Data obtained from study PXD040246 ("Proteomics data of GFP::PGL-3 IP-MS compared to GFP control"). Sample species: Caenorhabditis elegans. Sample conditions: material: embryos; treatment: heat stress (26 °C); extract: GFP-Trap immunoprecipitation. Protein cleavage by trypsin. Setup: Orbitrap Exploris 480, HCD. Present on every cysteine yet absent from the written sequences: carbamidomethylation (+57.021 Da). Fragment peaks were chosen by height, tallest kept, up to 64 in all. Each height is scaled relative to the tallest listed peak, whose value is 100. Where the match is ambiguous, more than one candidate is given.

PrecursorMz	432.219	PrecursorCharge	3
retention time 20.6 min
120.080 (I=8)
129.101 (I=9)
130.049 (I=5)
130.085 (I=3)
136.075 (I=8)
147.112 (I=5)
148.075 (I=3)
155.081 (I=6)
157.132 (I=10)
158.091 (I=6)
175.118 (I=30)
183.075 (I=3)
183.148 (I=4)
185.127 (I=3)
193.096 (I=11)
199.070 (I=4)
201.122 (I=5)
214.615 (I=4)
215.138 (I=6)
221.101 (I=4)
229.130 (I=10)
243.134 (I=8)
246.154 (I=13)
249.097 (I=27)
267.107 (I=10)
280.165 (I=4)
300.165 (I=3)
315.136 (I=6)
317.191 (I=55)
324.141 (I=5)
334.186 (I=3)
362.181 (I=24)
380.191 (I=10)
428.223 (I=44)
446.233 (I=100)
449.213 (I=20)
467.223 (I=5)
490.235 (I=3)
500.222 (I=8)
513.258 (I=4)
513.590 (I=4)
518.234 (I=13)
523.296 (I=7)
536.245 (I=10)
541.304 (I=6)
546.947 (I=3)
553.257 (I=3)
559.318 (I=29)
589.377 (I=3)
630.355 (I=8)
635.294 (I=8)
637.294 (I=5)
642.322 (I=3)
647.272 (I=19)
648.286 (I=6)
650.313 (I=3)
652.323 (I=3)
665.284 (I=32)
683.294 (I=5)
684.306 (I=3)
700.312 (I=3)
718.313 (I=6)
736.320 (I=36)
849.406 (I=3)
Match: EHLSS[Dehydrated]EALEAAR
P(correct): 80%
Could also be: EHLS[Dehydrated]SEALEAAR, 5%
Explained peaks, taking the likeliest candidate:
120.080 (I=8) [unknown]
129.101 (I=9) [unknown]
130.049 (I=5) [unknown]
130.085 (I=3) [unknown]
136.075 (I=8) [unknown]
147.112 (I=5) [unknown]
148.075 (I=3) [unknown]
155.081 (I=6) [unknown]
157.132 (I=10) [internal-AL-CO]
158.091 (I=6) [y1-NH3]
175.118 (I=30) [y1]
183.075 (I=3) [unknown]
183.148 (I=4) [unknown]
185.127 (I=3) [internal-AL]
193.096 (I=11) [unknown]
199.070 (I=4) [internal-S[Dehydrated]E]
201.122 (I=5) [internal-LS]
214.615 (I=4) [y4-H2O(2+)]
215.138 (I=6) [internal-LE-CO]
221.101 (I=4) [unknown]
229.130 (I=10) [y2-NH3]
243.134 (I=8) [internal-LE]
246.154 (I=13) [y2]
249.097 (I=27) [b2-H2O]
267.107 (I=10) [b2]
280.165 (I=4) [y5(2+)]
300.165 (I=3) [y3-NH3]
315.136 (I=6) [unknown]
317.191 (I=55) [y3]
324.141 (I=5) [b6-H2O(2+)]
334.186 (I=3) [unknown]
362.181 (I=24) [b3-H2O]
380.191 (I=10) [b3]
428.223 (I=44) [y4-H2O]
446.233 (I=100) [y4]
449.213 (I=20) [b4-H2O]
467.223 (I=5) [b4]
490.235 (I=3) [unknown]
500.222 (I=8) [unknown]
513.258 (I=4) [unknown]
513.590 (I=4) [unknown]
518.234 (I=13) [b5-H2O]
523.296 (I=7) [unknown]
536.245 (I=10) [b5]
541.304 (I=6) [y5-H2O]
546.947 (I=3) [unknown]
553.257 (I=3) [unknown]
559.318 (I=29) [y5]
589.377 (I=3) [unknown]
630.355 (I=8) [y6]
635.294 (I=8) [unknown]
637.294 (I=5) [a6]
642.322 (I=3) [unknown]
647.272 (I=19) [b6-H2O]
648.286 (I=6) [unknown]
650.313 (I=3) [unknown]
652.323 (I=3) [unknown]
665.284 (I=32) [b6]
683.294 (I=5) [unknown]
684.306 (I=3) [unknown]
700.312 (I=3) [unknown]
718.313 (I=6) [b7-H2O]
736.320 (I=36) [b7]
849.406 (I=3) [b8]